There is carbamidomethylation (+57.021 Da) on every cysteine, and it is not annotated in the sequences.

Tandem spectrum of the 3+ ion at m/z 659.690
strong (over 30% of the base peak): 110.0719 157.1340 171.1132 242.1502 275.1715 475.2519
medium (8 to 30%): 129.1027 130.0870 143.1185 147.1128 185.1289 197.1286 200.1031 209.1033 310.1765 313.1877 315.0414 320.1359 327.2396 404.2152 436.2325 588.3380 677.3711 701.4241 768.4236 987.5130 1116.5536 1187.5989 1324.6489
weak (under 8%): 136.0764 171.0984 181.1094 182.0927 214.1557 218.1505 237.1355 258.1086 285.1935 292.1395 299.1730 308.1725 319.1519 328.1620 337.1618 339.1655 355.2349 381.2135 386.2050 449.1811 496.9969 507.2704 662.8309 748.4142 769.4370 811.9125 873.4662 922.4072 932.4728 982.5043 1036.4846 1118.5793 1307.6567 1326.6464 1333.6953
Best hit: IGAIAQVHAENGDLIAEGAK
Confidence in the match: 0.90
Also possible: nothing close
Modified residues: none
Chemical formula: C85H141N25O29
Calculated mass: 1976.0327 Da
Intensity explained: 78%
Bonds covered: 16 of 19
Protein: Dihydropyrimidinase (DPYS, Q14117)
Protein positions: 185-204
Taxon: Homo sapiens
Measured neutral mass: 1976.048 Da
Fragment annotation: 110.07 imm. H, 129.10 y1-H2O, 130.09 y1-NH3, 143.12 a2, 147.11 y1, 157.13 internal AI-CO, 171.11 b2, 181.11 internal HA-CO, 185.13 internal AI, 200.10 internal AQ, 209.10 internal HA, 214.16 a3, 218.15 y2, 237.14 internal VH, 242.15 b3, 258.11 internal AEG, 275.17 y3, 299.17 internal AQV, 308.17 internal VHA, 313.19 internal IAQ, 327.24 a4, 355.23 b4, 386.21 y4-H2O, 404.22 y4, 436.23 internal AQVH, 475.25 y5, 588.34 y6, 662.83 y13++, 701.42 y7, 811.91 y16++, 873.47 y9, 932.47 y19++, 987.51 y10, 1116.55 y11, 1187.60 y12, 1324.65 y13

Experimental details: Sample from Homo sapiens. The fragments were produced by HCD.